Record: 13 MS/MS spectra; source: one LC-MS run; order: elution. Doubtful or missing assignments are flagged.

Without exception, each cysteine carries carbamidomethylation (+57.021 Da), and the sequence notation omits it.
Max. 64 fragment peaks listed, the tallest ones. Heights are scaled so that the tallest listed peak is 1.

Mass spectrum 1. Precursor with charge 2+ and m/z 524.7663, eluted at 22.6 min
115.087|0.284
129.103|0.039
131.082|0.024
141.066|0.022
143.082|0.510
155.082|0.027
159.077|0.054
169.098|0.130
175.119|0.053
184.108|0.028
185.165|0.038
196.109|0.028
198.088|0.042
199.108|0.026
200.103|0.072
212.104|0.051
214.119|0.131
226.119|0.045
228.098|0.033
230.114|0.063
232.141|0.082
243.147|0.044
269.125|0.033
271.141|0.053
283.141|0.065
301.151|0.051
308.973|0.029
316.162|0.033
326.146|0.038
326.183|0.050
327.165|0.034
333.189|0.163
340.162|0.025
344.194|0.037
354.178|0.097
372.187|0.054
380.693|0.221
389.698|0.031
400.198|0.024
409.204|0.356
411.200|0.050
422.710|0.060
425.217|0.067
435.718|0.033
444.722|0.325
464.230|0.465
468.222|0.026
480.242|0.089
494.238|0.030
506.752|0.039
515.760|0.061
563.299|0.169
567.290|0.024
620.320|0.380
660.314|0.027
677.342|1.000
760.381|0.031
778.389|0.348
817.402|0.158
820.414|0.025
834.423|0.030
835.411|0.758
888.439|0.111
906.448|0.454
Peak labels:
| m/z | ion |
|---|---|
| 115.087 | a(2) |
| 131.082 | GT-CO internal |
| 141.066 | GT-H2O internal |
| 143.082 | b(2) |
| 159.077 | GT internal |
| 175.119 | y(1) |
| 196.109 | b(3)-H2O |
| 200.103 | AAG internal |
| 212.104 | AGT-H2O internal |
| 214.119 | b(3) |
| 230.114 | AGT internal |
| 232.141 | y(2) |
| 243.147 | a(4) |
| 271.141 | b(4) |
| 301.151 | AAGT internal |
| 316.162 | y(3)-NH3 |
| 333.189 | y(3) |
| 344.194 | a(5) |
| 354.178 | b(5)-H2O |
| 372.187 | b(5) |
| 380.693 | y(8)-H2O++ |
| 389.698 | y(8)++ |
| 409.204 | y(9)-H2O++ |
| 411.200 | b(6)-H2O |
| 444.722 | y(10)-H2O++ |
| 464.230 | y(4) |
| 468.222 | b(7)-H2O |
| 480.242 | y(11)-H2O++ |
| 515.760 | precursor-H2O++ |
| 563.299 | y(5) |
| 567.290 | b(8)-H2O |
| 620.320 | y(6) |
| 660.314 | y(7)-NH3 |
| 677.342 | y(7) |
| 760.381 | y(8)-H2O |
| 778.389 | y(8) |
| 835.411 | y(9) |
| 888.439 | y(10)-H2O |
| 906.448 | y(10) |
Match: AAAGTGGVMTGR
Probability: 99%
Theoretical neutral mass: 1047.5131 Da
Organism: Homo sapiens

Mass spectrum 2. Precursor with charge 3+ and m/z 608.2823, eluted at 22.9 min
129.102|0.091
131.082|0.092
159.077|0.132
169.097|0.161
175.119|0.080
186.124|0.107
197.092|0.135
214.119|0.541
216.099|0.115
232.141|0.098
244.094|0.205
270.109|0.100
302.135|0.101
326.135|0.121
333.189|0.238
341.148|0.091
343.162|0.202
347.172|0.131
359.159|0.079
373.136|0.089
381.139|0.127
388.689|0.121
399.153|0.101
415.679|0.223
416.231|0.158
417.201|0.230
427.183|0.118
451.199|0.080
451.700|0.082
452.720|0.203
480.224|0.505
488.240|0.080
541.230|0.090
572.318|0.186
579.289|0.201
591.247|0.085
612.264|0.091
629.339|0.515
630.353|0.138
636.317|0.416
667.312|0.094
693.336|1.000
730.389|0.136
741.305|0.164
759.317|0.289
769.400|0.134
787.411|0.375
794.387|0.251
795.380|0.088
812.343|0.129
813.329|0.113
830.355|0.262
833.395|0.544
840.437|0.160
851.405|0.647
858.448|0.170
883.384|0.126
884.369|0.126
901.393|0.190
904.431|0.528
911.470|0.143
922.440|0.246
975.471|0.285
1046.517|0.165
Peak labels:
| m/z | ion |
|---|---|
| 131.082 | GT-CO internal |
| 159.077 | GT internal |
| 175.119 | y(1) |
| 186.124 | a(2) |
| 197.092 | b(2)-NH3 |
| 214.119 | b(2) |
| 216.099 | GTG internal |
| 232.141 | y(2) |
| 244.094 | NE internal |
| 302.135 | TEA internal |
| 326.135 | b(3)-NH3 |
| 333.189 | y(3) |
| 343.162 | b(3) |
| 347.172 | y(7)++ |
| 359.159 | GTEA internal |
| 373.136 | NEE internal |
| 388.689 | y(8)-H2O++ |
| 417.201 | y(9)-H2O++ |
| 452.720 | y(10)-H2O++ |
| 480.224 | y(4) |
| 488.240 | y(11)-H2O++ |
| 572.318 | y(6)-CH4SO |
| 579.289 | y(5) |
| 612.264 | b(6)-H2O |
| 629.339 | y(7)-CH4SO |
| 636.317 | y(6) |
| 667.312 | y(15)-H2O++ |
| 693.336 | y(7) |
| 730.389 | y(8)-CH4SO |
| 741.305 | b(7)-H2O |
| 759.317 | b(7) |
| 787.411 | y(9)-CH4SO |
| 794.387 | y(8) |
| 812.343 | b(8)-H2O |
| 813.329 | b(8)-NH3 |
| 830.355 | b(8) |
| 833.395 | y(9)-H2O |
| 851.405 | y(9) |
| 858.448 | y(10)-CH4SO |
| 883.384 | b(9)-H2O |
| 884.369 | b(9)-NH3 |
| 901.393 | b(9) |
| 904.431 | y(10)-H2O |
| 922.440 | y(10) |
| 975.471 | y(11)-H2O |
| 1046.517 | y(12)-H2O |
Match: VNEEGTEAAAGTGGVM[Oxidation]TGR
Probability: 99%
Theoretical neutral mass: 1821.8163 Da
Organism: Homo sapiens

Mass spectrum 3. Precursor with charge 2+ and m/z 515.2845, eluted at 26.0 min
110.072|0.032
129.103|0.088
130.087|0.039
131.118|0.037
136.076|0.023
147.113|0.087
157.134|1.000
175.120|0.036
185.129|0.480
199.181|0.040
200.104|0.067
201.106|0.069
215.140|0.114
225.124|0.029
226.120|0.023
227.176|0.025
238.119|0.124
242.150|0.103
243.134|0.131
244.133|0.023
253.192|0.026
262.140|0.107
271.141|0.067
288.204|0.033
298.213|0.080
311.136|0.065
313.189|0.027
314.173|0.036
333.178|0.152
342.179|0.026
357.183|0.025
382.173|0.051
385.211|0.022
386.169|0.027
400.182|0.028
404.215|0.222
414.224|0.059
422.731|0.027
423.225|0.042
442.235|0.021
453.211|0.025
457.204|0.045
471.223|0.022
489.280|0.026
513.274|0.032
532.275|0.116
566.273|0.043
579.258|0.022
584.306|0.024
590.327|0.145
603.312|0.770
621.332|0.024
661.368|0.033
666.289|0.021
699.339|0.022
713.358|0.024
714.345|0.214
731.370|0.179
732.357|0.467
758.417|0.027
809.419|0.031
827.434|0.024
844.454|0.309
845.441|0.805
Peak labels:
| m/z | ion |
|---|---|
| 129.103 | y(1)-H2O |
| 130.087 | y(1)-NH3 |
| 147.113 | y(1) |
| 157.134 | a(2) |
| 185.129 | b(2) |
| 199.181 | IL-CO internal |
| 200.104 | AQ internal |
| 215.140 | LQ[Deamidated]-CO internal |
| 227.176 | IL internal |
| 243.134 | LQ[Deamidated] internal |
| 244.133 | y(2)-H2O |
| 262.140 | y(2) |
| 271.141 | AQA internal |
| 298.213 | b(3) |
| 314.173 | LQ[Deamidated]A internal |
| 333.178 | y(3) |
| 342.179 | AQAA internal |
| 386.169 | QAAD internal |
| 400.182 | Q[Deamidated]AQA internal |
| 404.215 | y(4) |
| 423.225 | y(8)++ |
| 532.275 | y(5) |
| 603.312 | y(6) |
| 714.345 | y(7)-H2O |
| 732.357 | y(7) |
| 827.434 | y(8)-H2O |
| 845.441 | y(8) |
Match: AILQ[Deamidated]AQAADK
Probability: 99%
Theoretical neutral mass: 1028.5502 Da
Organism: Homo sapiens

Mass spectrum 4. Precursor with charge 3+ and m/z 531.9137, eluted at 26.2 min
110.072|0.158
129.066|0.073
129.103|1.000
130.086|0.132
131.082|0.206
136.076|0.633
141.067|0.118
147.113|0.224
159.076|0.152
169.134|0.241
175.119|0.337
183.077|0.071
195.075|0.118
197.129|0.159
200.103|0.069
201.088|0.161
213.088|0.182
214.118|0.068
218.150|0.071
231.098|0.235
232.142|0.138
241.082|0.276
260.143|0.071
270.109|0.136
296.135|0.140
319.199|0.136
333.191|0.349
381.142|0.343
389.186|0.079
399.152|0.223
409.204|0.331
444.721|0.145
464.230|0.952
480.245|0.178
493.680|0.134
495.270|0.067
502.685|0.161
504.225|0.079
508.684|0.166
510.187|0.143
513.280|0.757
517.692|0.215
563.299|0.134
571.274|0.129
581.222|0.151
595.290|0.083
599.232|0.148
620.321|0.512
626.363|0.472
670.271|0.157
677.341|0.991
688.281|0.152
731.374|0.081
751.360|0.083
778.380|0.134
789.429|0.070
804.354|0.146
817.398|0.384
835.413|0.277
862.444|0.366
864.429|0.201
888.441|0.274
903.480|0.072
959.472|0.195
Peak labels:
| m/z | ion |
|---|---|
| 129.066 | AG internal |
| 131.082 | GT-CO internal |
| 141.067 | GT-H2O internal |
| 159.076 | GT internal |
| 175.119 | y(1) |
| 183.077 | EA-H2O internal |
| 200.103 | AAG internal |
| 201.088 | EA internal |
| 214.118 | AAA internal |
| 231.098 | a(2) |
| 232.142 | y(2) |
| 241.082 | b(2)-H2O |
| 333.191 | y(3) |
| 389.186 | GVMT internal |
| 399.152 | b(4)-H2O |
| 409.204 | y(9)-H2O++ |
| 444.721 | y(10)-H2O++ |
| 464.230 | y(4) |
| 480.245 | y(11)-H2O++ |
| 563.299 | y(5) |
| 599.232 | b(6)-H2O |
| 620.321 | y(6) |
| 670.271 | b(7)-H2O |
| 677.341 | y(7) |
| 688.281 | b(7) |
| 817.398 | y(9)-H2O |
| 835.413 | y(9) |
| 888.441 | y(10)-H2O |
| 959.472 | y(11)-H2O |
Match: EEGTEAAAGTGGVMTGR
Probability: 99%
Theoretical neutral mass: 1592.7100 Da
Organism: Homo sapiens

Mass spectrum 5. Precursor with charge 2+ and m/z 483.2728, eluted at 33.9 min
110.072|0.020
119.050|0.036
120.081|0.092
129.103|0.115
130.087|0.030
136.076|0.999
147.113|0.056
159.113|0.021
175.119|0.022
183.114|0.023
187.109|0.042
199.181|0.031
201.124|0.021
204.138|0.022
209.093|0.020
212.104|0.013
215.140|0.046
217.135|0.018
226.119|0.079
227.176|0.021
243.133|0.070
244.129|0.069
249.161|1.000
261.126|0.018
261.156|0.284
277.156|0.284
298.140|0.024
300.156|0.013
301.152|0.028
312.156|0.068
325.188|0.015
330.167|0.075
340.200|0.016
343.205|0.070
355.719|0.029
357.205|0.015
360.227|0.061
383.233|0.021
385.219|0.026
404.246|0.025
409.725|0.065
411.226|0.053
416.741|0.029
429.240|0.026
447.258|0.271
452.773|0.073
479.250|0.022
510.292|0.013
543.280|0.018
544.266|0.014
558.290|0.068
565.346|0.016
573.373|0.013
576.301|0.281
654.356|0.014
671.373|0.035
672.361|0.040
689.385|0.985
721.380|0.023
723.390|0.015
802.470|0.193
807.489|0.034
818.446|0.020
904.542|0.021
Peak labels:
| m/z | ion |
|---|---|
| 129.103 | y(1)-H2O |
| 130.087 | y(1)-NH3 |
| 136.076 | imm. Y |
| 147.113 | y(1) |
| 159.113 | SV-CO internal |
| 187.109 | SV internal |
| 199.181 | LL-CO internal |
| 215.140 | LE-CO internal |
| 227.176 | LL internal |
| 243.133 | LE internal |
| 244.129 | y(2)-NH3 |
| 249.161 | a(2) |
| 261.156 | y(2) |
| 277.156 | b(2) |
| 301.152 | SVN internal |
| 312.156 | LES-H2O internal |
| 330.167 | LES internal |
| 360.227 | y(3) |
| 447.258 | y(4) |
| 558.290 | y(5)-H2O |
| 576.301 | y(5) |
| 671.373 | y(6)-H2O |
| 672.361 | y(6)-NH3 |
| 689.385 | y(6) |
| 802.470 | y(7) |
Match: YLLESVNK
Probability: 99%
Theoretical neutral mass: 964.5229 Da
Organism: Homo sapiens

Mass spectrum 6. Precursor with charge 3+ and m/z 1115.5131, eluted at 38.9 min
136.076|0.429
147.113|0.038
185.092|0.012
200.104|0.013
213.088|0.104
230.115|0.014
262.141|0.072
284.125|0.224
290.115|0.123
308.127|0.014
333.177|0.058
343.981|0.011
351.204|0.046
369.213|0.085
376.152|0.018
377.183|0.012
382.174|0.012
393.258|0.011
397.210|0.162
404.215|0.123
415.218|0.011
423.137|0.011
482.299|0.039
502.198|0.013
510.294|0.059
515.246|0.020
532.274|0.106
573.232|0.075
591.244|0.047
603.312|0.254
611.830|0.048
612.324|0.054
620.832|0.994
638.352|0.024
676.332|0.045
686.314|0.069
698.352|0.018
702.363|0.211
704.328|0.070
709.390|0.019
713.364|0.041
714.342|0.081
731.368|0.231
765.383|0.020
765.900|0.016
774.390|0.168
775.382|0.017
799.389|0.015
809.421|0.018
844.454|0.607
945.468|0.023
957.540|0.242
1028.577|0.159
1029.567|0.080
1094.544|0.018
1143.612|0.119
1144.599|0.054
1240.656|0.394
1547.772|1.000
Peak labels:
| m/z | ion |
|---|---|
| 136.076 | imm. Y |
| 147.113 | y(1) |
| 185.092 | PD-CO internal |
| 200.104 | QA internal |
| 213.088 | PD internal |
| 262.141 | y(2) |
| 284.125 | PDA internal |
| 290.115 | GSY-H2O internal |
| 308.127 | GSY internal |
| 333.177 | y(3) |
| 376.152 | YPD internal |
| 397.210 | PDAI internal |
| 404.215 | y(4) |
| 510.294 | PDAIL internal |
| 515.246 | y(5)-NH3 |
| 532.274 | y(5) |
| 603.312 | y(6) |
| 611.830 | y(12)-H2O++ |
| 612.324 | y(12)-NH3++ |
| 620.832 | y(12)++ |
| 638.352 | PDAILQ internal |
| 702.363 | y(13)++ |
| 713.364 | y(7)-H2O |
| 714.342 | y(7)-NH3 |
| 731.368 | y(7) |
| 765.383 | y(15)-H2O++ |
| 774.390 | y(15)++ |
| 844.454 | y(8) |
| 957.540 | y(9) |
| 1028.577 | y(10) |
| 1143.612 | y(11) |
| 1240.656 | y(12) |
| 1547.772 | y(15) |
Match: PENFTSCGFMQQIQKGSYPDAILQAQAADK selected as M+1
Probability: 35%
Lower-ranked matches: PENFTSCGFMQ[Deamidated]QIQKGSYPDAILQAQAADK 15%; PEN[Deamidated]FTSCGFMQQIQKGSYPDAILQAQAADK 15%; PENFTSCGFMQQ[Deamidated]IQKGSYPDAILQAQAADK 15%

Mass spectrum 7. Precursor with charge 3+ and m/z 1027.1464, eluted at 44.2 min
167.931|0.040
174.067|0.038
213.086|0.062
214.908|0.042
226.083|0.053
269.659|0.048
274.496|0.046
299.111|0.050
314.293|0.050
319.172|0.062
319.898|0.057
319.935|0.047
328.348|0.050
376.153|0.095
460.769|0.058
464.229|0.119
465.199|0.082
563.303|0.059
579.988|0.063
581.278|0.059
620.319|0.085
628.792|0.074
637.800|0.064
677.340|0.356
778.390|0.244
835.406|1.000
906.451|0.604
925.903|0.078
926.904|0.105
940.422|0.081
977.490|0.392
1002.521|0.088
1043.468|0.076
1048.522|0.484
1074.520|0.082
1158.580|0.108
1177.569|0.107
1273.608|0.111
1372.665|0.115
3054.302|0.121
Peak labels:
| m/z | ion |
|---|---|
| 464.229 | y(4) |
| 563.303 | y(5) |
| 620.319 | y(6) |
| 628.792 | b(11)-NH3++ |
| 677.340 | y(7) |
| 778.390 | y(8) |
| 835.406 | y(9) |
| 906.451 | y(10) |
| 977.490 | y(11) |
| 1043.468 | b(19)-NH3++ |
| 1048.522 | y(12) |
| 1158.580 | b(10) |
| 1177.569 | y(13) |
| 1273.608 | b(11) |
| 1372.665 | b(12) |
Match: LSEVFHQAM[Oxidation]VDVNEEGTEAAAGTGGVMTGR
Probability: 90%
Theoretical neutral mass: 3078.4023 Da
Organism: Homo sapiens

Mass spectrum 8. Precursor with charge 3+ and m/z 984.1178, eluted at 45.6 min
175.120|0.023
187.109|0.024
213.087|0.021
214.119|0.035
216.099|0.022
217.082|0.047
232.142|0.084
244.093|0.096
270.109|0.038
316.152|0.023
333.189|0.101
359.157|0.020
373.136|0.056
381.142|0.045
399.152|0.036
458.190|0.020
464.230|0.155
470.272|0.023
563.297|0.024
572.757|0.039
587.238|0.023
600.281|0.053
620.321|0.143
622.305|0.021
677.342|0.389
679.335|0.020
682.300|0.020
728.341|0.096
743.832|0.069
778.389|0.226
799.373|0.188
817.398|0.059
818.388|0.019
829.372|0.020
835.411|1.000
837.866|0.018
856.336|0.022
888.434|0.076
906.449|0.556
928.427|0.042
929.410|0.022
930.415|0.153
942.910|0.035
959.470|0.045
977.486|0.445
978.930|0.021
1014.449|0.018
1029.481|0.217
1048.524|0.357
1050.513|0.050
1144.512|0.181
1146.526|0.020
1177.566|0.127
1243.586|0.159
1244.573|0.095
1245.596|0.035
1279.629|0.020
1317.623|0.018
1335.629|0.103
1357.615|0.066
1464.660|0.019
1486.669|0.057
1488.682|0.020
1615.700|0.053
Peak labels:
| m/z | ion |
|---|---|
| 175.120 | y(1) |
| 214.119 | VN internal |
| 216.099 | GTG internal |
| 217.082 | b(2) |
| 232.142 | y(2) |
| 244.093 | NE internal |
| 316.152 | b(3) |
| 333.189 | y(3) |
| 359.157 | GTEA internal |
| 373.136 | NEE internal |
| 458.190 | DVNE internal |
| 464.230 | y(4) |
| 563.297 | y(5) |
| 572.757 | b(10)++ |
| 600.281 | b(5) |
| 620.321 | y(6) |
| 677.342 | y(7) |
| 728.341 | b(6) |
| 743.832 | b(13)++ |
| 778.389 | y(8) |
| 799.373 | b(7) |
| 817.398 | y(9)-H2O |
| 818.388 | y(9)-NH3 |
| 835.411 | y(9) |
| 888.434 | y(10)-H2O |
| 906.449 | y(10) |
| 930.415 | b(8) |
| 942.910 | b(17)-H2O++ |
| 959.470 | y(11)-H2O |
| 977.486 | y(11) |
| 978.930 | b(18)-NH3++ |
| 1014.449 | b(19)-NH3++ |
| 1029.481 | b(9) |
| 1048.524 | y(12) |
| 1144.512 | b(10) |
| 1177.566 | y(13) |
| 1243.586 | b(11) |
| 1244.573 | y(25)++ |
| 1317.623 | y(15)-H2O |
| 1335.629 | y(15) |
| 1357.615 | b(12) |
| 1486.669 | b(13) |
| 1615.700 | b(14) |
Match: SEVFHQAMVDVNEEGTEAAAGTGGVMTGR
Probability: 99%
Theoretical neutral mass: 2949.3233 Da
Organism: Homo sapiens

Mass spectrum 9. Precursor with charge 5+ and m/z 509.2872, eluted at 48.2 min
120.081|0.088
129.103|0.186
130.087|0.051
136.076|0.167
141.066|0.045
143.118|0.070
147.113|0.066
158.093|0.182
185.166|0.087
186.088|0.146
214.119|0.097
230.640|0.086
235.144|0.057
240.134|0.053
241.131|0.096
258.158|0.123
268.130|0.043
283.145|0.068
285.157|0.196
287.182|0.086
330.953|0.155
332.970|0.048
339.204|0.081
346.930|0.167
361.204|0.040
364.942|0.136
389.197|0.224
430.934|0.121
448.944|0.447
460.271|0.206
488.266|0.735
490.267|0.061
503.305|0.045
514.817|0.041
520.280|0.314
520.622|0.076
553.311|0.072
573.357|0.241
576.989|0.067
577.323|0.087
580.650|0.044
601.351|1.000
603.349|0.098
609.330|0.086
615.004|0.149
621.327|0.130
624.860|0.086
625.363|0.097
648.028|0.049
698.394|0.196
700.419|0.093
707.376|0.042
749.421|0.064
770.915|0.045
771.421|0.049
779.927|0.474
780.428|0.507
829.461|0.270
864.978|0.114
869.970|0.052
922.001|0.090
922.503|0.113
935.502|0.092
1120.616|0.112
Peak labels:
| m/z | ion |
|---|---|
| 120.081 | imm. F |
| 129.103 | y(1)-H2O |
| 130.087 | y(1)-NH3 |
| 136.076 | imm. Y |
| 147.113 | y(1) |
| 158.093 | NA-CO internal |
| 186.088 | NA internal |
| 214.119 | VN internal |
| 241.131 | b(2)-NH3 |
| 258.158 | b(2) |
| 285.157 | VNA internal |
| 361.204 | a(3) |
| 389.197 | b(3) |
| 460.271 | a(4) |
| 488.266 | b(4) |
| 520.280 | y(4) |
| 553.311 | y(13)+++ |
| 573.357 | a(5) |
| 576.989 | y(14)+++ |
| 577.323 | y(14)+++ 13C |
| 601.351 | b(5) |
| 615.004 | y(15)+++ |
| 621.327 | y(5) |
| 624.860 | y(10)++ |
| 625.363 | y(10)++ 13C |
| 648.028 | y(16)+++ |
| 698.394 | y(11)++ |
| 700.419 | b(6) |
| 749.421 | y(6) |
| 770.915 | y(12)-H2O++ |
| 771.421 | y(12)-NH3++ |
| 779.927 | y(12)++ |
| 780.428 | y(12)++ 13C |
| 829.461 | y(13)++ |
| 864.978 | y(14)++ |
| 922.001 | y(15)++ |
| 922.503 | y(15)++ 13C |
| 935.502 | y(7) |
| 1120.616 | y(9) |
Match: TRMVLVNAVYFKGKWKTPFEK
Probability: 99%
Theoretical neutral mass: 2541.3930 Da
Organism: Homo sapiens

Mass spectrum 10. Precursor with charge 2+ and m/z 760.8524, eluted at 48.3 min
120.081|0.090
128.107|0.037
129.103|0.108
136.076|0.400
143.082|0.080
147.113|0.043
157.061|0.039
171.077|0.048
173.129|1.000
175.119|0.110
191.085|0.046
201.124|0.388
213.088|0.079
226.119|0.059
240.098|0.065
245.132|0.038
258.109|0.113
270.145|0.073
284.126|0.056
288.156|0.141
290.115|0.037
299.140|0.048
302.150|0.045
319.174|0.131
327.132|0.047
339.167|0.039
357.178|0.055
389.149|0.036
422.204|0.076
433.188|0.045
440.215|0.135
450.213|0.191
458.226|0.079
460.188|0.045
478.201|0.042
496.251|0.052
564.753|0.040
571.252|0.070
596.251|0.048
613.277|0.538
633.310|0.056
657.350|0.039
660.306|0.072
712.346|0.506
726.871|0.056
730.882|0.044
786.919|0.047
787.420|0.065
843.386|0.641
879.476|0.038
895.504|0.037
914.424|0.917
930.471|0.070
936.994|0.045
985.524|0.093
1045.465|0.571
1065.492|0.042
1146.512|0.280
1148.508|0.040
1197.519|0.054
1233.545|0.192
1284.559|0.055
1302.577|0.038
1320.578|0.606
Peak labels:
| m/z | ion |
|---|---|
| 136.076 | imm. Y |
| 173.129 | a(2) |
| 175.119 | y(1) |
| 201.124 | b(2) |
| 270.145 | b(3)-H2O |
| 288.156 | b(3) |
| 302.150 | y(3)-NH3 |
| 319.174 | y(3) |
| 357.178 | b(4)-H2O |
| 433.188 | y(4)-NH3 |
| 450.213 | y(4) |
| 458.226 | b(5)-H2O |
| 564.753 | y(10)-H2O++ |
| 596.251 | y(5)-NH3 |
| 613.277 | y(5) |
| 660.306 | b(7)-H2O |
| 712.346 | y(6) |
| 843.386 | y(7) |
| 914.424 | y(8) |
| 1045.465 | y(9) |
| 1146.512 | y(10) |
| 1233.545 | y(11) |
| 1302.577 | y(12)-H2O |
| 1320.578 | y(12) |
Match: SISSTMAMVYMGSR
Probability: 99%
Theoretical neutral mass: 1519.6833 Da
Organism: Homo sapiens

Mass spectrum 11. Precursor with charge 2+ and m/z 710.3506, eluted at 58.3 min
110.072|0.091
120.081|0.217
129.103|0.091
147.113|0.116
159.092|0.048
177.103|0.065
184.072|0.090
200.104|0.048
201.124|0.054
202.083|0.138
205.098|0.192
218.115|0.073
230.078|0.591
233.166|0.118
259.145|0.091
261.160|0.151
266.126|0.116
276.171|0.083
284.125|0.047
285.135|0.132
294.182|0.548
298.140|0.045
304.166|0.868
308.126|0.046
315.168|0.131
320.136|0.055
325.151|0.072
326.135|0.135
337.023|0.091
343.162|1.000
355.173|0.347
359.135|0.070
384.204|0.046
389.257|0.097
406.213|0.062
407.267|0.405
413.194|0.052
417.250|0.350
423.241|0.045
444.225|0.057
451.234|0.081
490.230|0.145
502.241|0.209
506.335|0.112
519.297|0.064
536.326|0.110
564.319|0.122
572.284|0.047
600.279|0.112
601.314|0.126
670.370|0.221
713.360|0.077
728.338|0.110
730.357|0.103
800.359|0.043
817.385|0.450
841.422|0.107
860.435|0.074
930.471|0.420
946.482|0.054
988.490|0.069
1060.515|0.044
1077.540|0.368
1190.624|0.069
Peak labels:
| m/z | ion |
|---|---|
| 110.072 | imm. H |
| 120.081 | imm. F |
| 200.104 | y(2)-H2O |
| 201.124 | LS internal |
| 202.083 | a(2) |
| 218.115 | y(2) |
| 230.078 | b(2) |
| 233.166 | LF-CO internal |
| 261.160 | LF internal |
| 266.126 | HQ internal |
| 285.135 | FH internal |
| 315.168 | a(3) |
| 325.151 | b(3)-H2O |
| 326.135 | b(3)-NH3 |
| 343.162 | b(3) |
| 355.173 | y(3) |
| 384.204 | VFH internal |
| 413.194 | FHQ internal |
| 490.230 | b(4) |
| 502.241 | y(4) |
| 601.314 | y(5) |
| 730.357 | y(6) |
| 800.359 | y(7)-NH3 |
| 817.385 | y(7) |
| 930.471 | y(8) |
| 1060.515 | y(9)-NH3 |
| 1077.540 | y(9) |
| 1190.624 | y(10) |
Match: NDLFLSEVFHQA
Probability: 99%
Theoretical neutral mass: 1418.6830 Da
Organism: Homo sapiens

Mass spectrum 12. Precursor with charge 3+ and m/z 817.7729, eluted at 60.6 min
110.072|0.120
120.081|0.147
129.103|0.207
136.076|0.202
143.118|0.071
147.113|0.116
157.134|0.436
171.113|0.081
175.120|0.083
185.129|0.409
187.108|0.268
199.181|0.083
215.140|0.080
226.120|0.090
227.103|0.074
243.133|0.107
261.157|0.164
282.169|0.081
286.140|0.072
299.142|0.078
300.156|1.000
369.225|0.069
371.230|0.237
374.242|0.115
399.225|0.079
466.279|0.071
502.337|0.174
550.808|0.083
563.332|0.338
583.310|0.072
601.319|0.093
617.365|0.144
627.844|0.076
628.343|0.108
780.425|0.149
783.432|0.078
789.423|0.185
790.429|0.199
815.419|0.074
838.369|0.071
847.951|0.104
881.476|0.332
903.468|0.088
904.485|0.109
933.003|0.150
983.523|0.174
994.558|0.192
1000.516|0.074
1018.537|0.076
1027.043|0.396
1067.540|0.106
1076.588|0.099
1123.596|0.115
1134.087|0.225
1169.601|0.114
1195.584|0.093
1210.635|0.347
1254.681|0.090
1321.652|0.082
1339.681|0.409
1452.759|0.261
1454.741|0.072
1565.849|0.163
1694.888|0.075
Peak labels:
| m/z | ion |
|---|---|
| 129.103 | y(1)-H2O |
| 136.076 | imm. Y |
| 143.118 | GL-CO internal |
| 147.113 | y(1) |
| 157.134 | a(2) |
| 171.113 | GL internal |
| 185.129 | b(2) |
| 187.108 | VS internal |
| 215.140 | IT internal |
| 243.133 | LE internal |
| 261.157 | y(2) |
| 286.140 | ADV internal |
| 300.156 | b(3) |
| 371.230 | a(4) |
| 374.242 | y(3) |
| 399.225 | b(4) |
| 502.337 | y(4) |
| 617.365 | y(5) |
| 780.425 | y(6) |
| 783.432 | y(13)++ |
| 847.951 | y(14)++ |
| 881.476 | y(7) |
| 904.485 | y(15)++ |
| 933.003 | y(16)++ |
| 983.523 | y(17)++ |
| 994.558 | y(8) |
| 1018.537 | y(18)-NH3++ |
| 1027.043 | y(18)++ |
| 1076.588 | y(19)++ |
| 1123.596 | y(9) |
| 1134.087 | y(20)++ |
| 1169.601 | y(21)++ |
| 1210.635 | y(10) |
| 1321.652 | y(11)-H2O |
| 1339.681 | y(11) |
| 1452.759 | y(12) |
| 1565.849 | y(13) |
| 1694.888 | y(14) |
Match: IADVSTGLELLESEITYDKLNK
Probability: 99%
Theoretical neutral mass: 2450.2792 Da
Organism: Homo sapiens

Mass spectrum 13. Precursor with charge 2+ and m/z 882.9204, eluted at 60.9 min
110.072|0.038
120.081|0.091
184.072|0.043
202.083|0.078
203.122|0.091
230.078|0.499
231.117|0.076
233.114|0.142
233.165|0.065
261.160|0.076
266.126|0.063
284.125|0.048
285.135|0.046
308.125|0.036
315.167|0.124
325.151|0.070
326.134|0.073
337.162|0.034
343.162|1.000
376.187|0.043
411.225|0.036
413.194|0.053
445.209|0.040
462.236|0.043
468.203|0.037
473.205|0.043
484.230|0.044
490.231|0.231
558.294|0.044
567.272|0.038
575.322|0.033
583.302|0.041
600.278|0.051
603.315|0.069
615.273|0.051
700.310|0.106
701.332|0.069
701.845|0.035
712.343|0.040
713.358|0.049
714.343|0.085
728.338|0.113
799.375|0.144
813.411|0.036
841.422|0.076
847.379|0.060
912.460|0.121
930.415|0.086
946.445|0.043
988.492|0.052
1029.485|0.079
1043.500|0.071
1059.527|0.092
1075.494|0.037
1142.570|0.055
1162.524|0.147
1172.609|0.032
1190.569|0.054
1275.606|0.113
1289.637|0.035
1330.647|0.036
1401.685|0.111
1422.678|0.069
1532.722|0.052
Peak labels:
| m/z | ion |
|---|---|
| 110.072 | imm. H |
| 120.081 | imm. F |
| 202.083 | a(2) |
| 203.122 | MV-CO internal |
| 230.078 | b(2) |
| 231.117 | MV internal |
| 233.114 | y(2) |
| 233.165 | LF-CO internal |
| 261.160 | LF internal |
| 266.126 | HQ internal |
| 285.135 | FH internal |
| 315.167 | a(3) |
| 325.151 | b(3)-H2O |
| 326.134 | b(3)-NH3 |
| 337.162 | HQA internal |
| 343.162 | b(3) |
| 376.187 | DLF internal |
| 413.194 | FHQ internal |
| 462.236 | a(4) |
| 468.203 | HQAM internal |
| 473.205 | b(4)-NH3 |
| 484.230 | FHQA internal |
| 490.231 | b(4) |
| 575.322 | a(5) |
| 603.315 | b(5) |
| 700.310 | y(6) |
| 847.379 | y(7) |
| 946.445 | y(8) |
| 1075.494 | y(9) |
| 1162.524 | y(10) |
| 1275.606 | y(11) |
| 1330.647 | b(11) |
| 1401.685 | b(12) |
| 1422.678 | y(12) |
| 1532.722 | b(13) |
Match: NDLFLSEVFHQAMVD
Probability: 99%
Theoretical neutral mass: 1763.8189 Da
Organism: Homo sapiens

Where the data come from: The sample was sourced from Homo sapiens. Tandem mass spectra were obtained by HCD.